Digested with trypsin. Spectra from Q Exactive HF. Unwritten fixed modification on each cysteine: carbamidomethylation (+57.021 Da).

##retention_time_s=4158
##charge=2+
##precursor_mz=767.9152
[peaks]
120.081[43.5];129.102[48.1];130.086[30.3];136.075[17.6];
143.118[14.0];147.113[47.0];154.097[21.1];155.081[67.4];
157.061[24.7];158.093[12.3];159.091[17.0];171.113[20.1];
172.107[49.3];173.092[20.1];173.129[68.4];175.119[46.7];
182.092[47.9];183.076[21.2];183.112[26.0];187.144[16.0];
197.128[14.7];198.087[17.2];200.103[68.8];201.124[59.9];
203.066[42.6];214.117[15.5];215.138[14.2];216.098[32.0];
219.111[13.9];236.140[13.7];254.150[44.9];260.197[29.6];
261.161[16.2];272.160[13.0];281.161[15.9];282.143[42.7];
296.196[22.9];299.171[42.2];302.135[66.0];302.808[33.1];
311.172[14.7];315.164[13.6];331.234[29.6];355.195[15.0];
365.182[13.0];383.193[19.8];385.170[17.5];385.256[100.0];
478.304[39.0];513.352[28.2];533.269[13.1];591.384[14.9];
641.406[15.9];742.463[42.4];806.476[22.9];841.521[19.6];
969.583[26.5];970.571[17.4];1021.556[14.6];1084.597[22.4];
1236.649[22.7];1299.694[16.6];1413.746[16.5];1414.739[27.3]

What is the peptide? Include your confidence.
* QAVTNSQNTLFAIK (0.99)

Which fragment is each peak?
ion	m/z
y1	147.113
y2	260.197
y3	331.234
y4	478.304
y5	591.384
y7	806.476
y9	1021.556
y11	1236.649
b2	200.103
b3	299.171
y1-H2O	129.102
y1-NH3	130.086
b2-H2O	182.092
b2-NH3	183.076
b3-H2O	281.161
b3-NH3	282.143
b4-NH3	383.193
a2	172.107
int AVT-H2O	254.150
int AVT	272.160
int VTN	315.164
imm(F)	120.081

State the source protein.
Chaperone protein DnaK (dnaK, B4F2V5, Proteus mirabilis), residues 57 to 70.

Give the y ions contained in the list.
y1, y2, y3, y4, y5, y7, y9 and y11.

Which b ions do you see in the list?
b2 and b3.